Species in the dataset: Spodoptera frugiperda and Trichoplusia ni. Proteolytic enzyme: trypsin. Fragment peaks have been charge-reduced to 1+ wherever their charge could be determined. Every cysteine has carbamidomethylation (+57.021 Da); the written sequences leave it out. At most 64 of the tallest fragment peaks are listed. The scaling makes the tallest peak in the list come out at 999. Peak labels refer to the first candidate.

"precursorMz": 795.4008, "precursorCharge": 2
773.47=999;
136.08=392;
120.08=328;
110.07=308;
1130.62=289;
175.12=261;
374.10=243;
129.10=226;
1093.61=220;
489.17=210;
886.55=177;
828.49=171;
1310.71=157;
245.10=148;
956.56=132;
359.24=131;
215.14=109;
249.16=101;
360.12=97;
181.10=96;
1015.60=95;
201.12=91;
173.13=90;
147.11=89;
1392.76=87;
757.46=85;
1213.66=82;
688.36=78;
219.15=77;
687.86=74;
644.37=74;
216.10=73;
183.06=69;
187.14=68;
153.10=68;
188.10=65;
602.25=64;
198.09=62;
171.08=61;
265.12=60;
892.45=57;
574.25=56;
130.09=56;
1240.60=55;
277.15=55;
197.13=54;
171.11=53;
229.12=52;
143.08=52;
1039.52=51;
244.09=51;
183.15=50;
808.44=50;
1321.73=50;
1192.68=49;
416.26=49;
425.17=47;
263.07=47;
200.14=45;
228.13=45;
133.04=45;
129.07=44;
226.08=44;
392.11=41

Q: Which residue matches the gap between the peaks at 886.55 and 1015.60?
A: The difference is 129.05, which corresponds to glutamate (E), residue mass 129.04.

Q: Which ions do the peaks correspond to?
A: y7 (773.47) | imm(F) (120.08) | y10 (1130.62) | y1 (175.12) | internal-M(ox)DE-H2O (374.10) | internal-PM(ox)DE (489.17) | y8 (886.55) | y12-CH4SO (1310.71) | internal-PM(ox)D (360.12) | y9 (1015.60) | y11-CH4SO (1213.66) | y12++ (687.86) | b2 (216.10) | a2 (188.10) | internal-PM(ox)DEI (602.25) | b2-H2O (198.09) | y4 (416.26) | internal-M(ox)DE (392.11)

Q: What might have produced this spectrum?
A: {"NTPM(ox)DEIPFLAVAR": "99%"}

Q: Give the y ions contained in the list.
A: y1, y4, y7, y8, y9, y10 and y12.